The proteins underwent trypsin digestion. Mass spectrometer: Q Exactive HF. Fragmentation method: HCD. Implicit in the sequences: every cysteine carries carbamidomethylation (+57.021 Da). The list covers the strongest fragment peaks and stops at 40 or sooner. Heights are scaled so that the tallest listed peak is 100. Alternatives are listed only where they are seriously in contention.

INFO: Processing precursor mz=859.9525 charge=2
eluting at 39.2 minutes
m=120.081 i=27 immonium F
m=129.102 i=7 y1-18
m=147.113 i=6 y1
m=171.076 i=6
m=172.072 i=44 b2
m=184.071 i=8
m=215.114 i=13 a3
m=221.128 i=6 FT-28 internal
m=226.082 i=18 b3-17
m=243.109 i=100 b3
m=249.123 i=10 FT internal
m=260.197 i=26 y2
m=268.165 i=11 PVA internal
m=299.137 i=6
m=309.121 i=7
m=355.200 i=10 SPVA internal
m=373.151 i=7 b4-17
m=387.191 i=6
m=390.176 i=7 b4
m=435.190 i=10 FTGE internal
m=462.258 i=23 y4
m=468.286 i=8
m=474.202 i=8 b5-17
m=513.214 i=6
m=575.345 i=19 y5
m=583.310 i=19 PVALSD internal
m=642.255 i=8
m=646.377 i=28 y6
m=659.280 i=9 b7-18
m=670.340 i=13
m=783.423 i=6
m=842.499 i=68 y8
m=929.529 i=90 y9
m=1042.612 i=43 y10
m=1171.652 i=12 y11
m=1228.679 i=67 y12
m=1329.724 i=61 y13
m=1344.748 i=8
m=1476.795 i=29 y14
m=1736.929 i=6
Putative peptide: NGAFTGEISPVALSDLK
Reliability: very high
PTMs: none
Chemical formula: C76H123N19O26
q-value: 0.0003
Order taken from the database: N1-G2, P10-V11, S14-D15